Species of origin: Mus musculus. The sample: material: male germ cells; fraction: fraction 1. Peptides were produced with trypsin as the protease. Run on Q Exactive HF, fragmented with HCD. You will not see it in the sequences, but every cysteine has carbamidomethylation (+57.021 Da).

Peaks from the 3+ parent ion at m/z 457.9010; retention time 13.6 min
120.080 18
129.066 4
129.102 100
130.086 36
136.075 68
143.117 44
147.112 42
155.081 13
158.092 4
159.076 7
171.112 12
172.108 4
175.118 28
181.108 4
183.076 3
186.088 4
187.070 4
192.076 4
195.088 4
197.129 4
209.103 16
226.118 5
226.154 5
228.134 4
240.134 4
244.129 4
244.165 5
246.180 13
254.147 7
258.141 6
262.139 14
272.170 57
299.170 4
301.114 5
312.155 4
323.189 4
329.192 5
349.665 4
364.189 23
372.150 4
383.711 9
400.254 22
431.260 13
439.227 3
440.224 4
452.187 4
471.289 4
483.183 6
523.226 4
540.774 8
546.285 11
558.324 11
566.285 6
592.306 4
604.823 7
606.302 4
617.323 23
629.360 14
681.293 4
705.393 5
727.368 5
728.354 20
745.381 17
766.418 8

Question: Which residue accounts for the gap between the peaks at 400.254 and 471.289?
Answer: A difference of 71.035 is observed; it matches alanine (A), residue mass 71.037.

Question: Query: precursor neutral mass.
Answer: 1370.681 Da, i.e. (m/z − 1.00728) × 3.

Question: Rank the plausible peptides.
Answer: YKDAQHASAPGVK, confident

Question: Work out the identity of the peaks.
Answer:
129.102: y1-H2O
130.086: y1-NH3
136.075: imm Y
147.112: y1
226.118: internal APG
246.180: y2
254.147: internal PGV
383.711: y8^2
400.254: y4
439.227: y9-NH3^2
452.187: internal DAQH
471.289: y5
540.774: y11^2
558.324: y6
604.823: y12^2
629.360: y7
766.418: y8

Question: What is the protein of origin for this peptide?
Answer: RNA-binding protein 28 (Rbm28, Q8CGC6), residues 195 to 207.

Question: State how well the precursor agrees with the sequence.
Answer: The theoretical value, m/z 457.9054, yields a relative error of -9.5 ppm.

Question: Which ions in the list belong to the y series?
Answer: y1, y2, y4, y5, y6, y7, y8, y11 and y12.